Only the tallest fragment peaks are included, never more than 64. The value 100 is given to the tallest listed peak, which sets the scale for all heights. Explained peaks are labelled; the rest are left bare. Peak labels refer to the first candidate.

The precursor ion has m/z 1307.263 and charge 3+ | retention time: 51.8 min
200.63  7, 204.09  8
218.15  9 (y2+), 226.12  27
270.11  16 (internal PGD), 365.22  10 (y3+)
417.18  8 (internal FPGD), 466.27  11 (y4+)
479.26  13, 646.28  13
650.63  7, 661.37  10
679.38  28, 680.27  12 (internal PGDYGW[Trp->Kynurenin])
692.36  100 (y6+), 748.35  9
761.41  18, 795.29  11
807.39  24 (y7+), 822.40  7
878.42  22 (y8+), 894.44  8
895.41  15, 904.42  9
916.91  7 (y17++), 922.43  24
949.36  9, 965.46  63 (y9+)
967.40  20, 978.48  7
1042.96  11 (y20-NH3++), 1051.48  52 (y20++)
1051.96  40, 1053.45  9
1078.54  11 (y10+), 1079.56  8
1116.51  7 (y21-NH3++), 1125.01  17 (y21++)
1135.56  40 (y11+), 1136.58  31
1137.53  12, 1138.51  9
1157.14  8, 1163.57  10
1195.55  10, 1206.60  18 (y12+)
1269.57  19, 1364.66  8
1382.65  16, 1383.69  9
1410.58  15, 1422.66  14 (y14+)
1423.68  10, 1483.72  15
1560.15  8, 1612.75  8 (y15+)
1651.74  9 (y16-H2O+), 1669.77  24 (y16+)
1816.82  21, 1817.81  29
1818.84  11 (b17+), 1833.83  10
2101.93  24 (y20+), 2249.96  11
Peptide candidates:
#1 YLGPFSGDSPSYLTGEFPGDYGW[Trp->Kynurenin]DTAGLSADPETFAK: 0.40
Observed mass: 3918.767 Da

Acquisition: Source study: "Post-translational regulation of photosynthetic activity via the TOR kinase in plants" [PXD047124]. Origin (species): Nicotiana benthamiana. The sample: material: leaf; treatment: biotin labelling; time: 2 h; extract: streptavidin enrichment of biotinylated proteins. The digesting enzyme was trypsin. Instrument = Q Exactive; fragmentation = HCD.